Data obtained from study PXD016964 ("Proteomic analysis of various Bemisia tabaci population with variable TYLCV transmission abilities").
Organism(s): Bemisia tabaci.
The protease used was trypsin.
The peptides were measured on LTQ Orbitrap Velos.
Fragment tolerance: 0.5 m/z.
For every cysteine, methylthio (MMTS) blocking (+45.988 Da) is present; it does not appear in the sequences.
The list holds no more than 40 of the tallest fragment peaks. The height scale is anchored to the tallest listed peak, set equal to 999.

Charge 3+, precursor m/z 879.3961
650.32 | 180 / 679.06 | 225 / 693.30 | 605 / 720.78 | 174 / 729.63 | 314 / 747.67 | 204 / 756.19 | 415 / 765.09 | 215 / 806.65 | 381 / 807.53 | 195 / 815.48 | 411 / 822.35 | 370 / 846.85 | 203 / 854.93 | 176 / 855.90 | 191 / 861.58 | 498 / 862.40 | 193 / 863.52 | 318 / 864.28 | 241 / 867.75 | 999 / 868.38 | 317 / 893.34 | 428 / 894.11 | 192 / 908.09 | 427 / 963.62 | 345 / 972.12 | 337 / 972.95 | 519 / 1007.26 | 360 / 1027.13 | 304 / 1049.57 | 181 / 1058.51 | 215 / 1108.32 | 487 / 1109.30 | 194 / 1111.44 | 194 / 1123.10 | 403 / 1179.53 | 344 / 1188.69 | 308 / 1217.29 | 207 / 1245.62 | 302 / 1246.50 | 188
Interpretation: GHLDNISNNMFLTATNAEN[Deamidated]GEMNK
Confidence: high
Modified residues: deamidation on N19
Calculated mass: 2635.1643 Da
Precursor error: +0.8 ppm
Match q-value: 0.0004
Precursor neutral mass: 2635.166 Da
Fragment annotation:
- y6, 693.30
- y7, 822.35
- y8, 893.34
- y9, 1007.26
- y10, 1108.32
- y11, 1179.53
- b6, 650.32
- b12^2, 679.06
- b13^2, 729.63
- b14^2, 765.09
- b15^2, 815.48
- b17^2, 908.09
- b20^2, 1058.51
- b21^2, 1123.10
- b22^2, 1188.69
- b23^2, 1245.62
- b20-H2O^2, 1049.57
- b13-NH3^2 or b13-H2O^2, 720.78
- y10+i, 1109.30